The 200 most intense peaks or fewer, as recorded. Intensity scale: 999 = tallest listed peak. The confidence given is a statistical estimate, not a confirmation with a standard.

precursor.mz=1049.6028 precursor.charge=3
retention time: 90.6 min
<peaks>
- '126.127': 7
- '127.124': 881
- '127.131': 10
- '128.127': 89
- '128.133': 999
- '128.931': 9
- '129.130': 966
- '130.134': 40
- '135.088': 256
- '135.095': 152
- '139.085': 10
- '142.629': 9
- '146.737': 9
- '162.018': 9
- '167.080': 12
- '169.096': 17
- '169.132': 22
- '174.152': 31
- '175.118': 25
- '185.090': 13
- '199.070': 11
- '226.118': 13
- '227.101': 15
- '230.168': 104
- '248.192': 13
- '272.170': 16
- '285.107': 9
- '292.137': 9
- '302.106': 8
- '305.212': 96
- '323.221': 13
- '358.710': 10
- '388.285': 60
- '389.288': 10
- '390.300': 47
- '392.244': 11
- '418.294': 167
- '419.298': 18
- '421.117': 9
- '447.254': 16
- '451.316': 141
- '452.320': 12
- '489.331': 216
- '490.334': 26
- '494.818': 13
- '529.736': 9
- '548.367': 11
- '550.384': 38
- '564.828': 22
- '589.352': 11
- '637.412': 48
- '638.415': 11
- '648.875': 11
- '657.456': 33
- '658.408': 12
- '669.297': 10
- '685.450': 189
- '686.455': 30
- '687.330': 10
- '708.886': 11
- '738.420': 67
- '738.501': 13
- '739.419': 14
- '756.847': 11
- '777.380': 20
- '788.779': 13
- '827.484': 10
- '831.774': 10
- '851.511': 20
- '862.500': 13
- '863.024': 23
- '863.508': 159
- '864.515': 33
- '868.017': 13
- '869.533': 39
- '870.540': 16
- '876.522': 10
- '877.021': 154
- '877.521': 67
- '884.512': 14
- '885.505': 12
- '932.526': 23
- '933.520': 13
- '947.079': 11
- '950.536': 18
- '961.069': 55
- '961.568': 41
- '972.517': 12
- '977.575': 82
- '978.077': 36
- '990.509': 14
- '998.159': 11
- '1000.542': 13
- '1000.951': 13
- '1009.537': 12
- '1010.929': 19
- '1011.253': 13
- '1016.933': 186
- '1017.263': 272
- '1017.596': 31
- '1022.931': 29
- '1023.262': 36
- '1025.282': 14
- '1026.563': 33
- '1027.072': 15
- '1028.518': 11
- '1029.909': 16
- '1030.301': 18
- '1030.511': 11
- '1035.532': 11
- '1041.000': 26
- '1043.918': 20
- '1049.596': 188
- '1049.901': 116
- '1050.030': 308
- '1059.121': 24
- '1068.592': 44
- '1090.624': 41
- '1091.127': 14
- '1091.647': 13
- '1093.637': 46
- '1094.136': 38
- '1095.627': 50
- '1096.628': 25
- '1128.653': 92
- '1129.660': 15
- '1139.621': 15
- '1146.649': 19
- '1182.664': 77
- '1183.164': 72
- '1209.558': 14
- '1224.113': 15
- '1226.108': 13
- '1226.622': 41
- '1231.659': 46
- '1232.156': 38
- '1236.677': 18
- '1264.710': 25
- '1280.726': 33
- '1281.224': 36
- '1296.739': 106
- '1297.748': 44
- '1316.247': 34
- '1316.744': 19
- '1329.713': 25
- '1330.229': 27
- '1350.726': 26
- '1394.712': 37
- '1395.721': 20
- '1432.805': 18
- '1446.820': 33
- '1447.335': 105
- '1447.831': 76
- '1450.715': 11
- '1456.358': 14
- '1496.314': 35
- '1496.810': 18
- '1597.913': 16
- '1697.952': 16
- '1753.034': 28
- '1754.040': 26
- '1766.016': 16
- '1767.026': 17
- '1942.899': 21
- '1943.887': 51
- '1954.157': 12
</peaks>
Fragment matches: {"451.316": "y1", "550.384": "y2", "637.412": "y3", "863.508": "y5", "1030.511": "y6", "1226.622": "y8", "1394.712": "y10", "1026.563": "y13^2", "1231.659": "y17^2", "1329.713": "y19^2", "418.294": "b1", "489.331": "b2", "685.450": "b4", "869.533": "b6", "1095.627": "b8", "1753.034": "b11", "877.021": "b11^2", "961.069": "b13^2", "1059.121": "b15^2", "932.526": "y6-H3PO4", "1128.653": "y8-H3PO4", "564.828": "y8-H3PO4^2", "1296.739": "y10-H3PO4", "648.875": "y10-H3PO4^2", "1954.157": "y13-H3PO4", "977.575": "y13-H3PO4^2", "1090.624": "y15-H3PO4^2", "1182.664": "y17-H3PO4^2", "1280.726": "y19-H3PO4^2", "1316.247": "y20-H3PO4^2", "868.017": "b11-H2O^2", "1093.637": "b16-H3PO4^2", "390.300": "a1", "657.456": "a4", "1016.933": "precursor-H3PO4^3", "1043.918": "precursor-NH3^3", "167.080": "int(PS-H2O)", "169.096": "int(AP)", "185.090": "int(PS)", "226.118": "int(PQ)", "227.101": "int(PE)", "884.512": "int(PEPQK[+304.2071])", "305.212": "intact tag", "126.127": "tag reporter", "127.124": "tag reporter", "127.131": "tag reporter", "128.127": "tag reporter", "128.133": "tag reporter", "129.130": "tag reporter", "130.134": "tag reporter", "419.298": "b1 13C", "452.320": "y1 13C", "490.334": "b2 13C", "638.415": "y3 13C", "686.455": "b4 13C", "864.515": "y5 13C", "870.540": "b6 13C", "877.521": "b11^2 13C", "961.568": "b13^2 13C", "978.077": "y13-H3PO4^2 13C", "1017.263": "precursor-H3PO4^3 13C", "1017.596": "precursor-H3PO4^3 13C2", "1027.072": "y13^2 13C", "1091.127": "y15-H3PO4^2 13C", "1094.136": "b16-H3PO4^2 13C", "1096.628": "b8 13C", "1129.660": "y8-H3PO4 13C", "1183.164": "y17-H3PO4^2 13C", "1232.156": "y17^2 13C", "1281.224": "y19-H3PO4^2 13C", "1297.748": "y10-H3PO4 13C", "1316.744": "y20-H3PO4^2 13C", "1395.721": "y10 13C", "1754.040": "b11 13C"}
Leading candidate: [+304.2071]-LAPVPSPEPQK[+304.2071]PAPVS[+79.9663]PESVK[+304.2071], high
Molecular formula: C122[13C]21H236N27[15N]6O42P
Protein: Chromosome alignment-maintaining phosphoprotein 1 (CHAMP1, Q96JM3)
Position in protein: 199-219
Neutral mass: 3145.787 Da

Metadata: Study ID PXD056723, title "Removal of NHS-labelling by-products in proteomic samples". Organisms in this study: Homo sapiens and Bos taurus. Sample details: strain: Expi293; material: cell line tryptic peptides; treatment: pooled quench conditions; extract: phosphopeptide enriched (Zr IMAC); pooled channels: Tris, hydroxylamine, methylamine quench. Enzyme used for proteolysis: trypsin. Fragmentation by HCD; spectra measured on Orbitrap Ascend.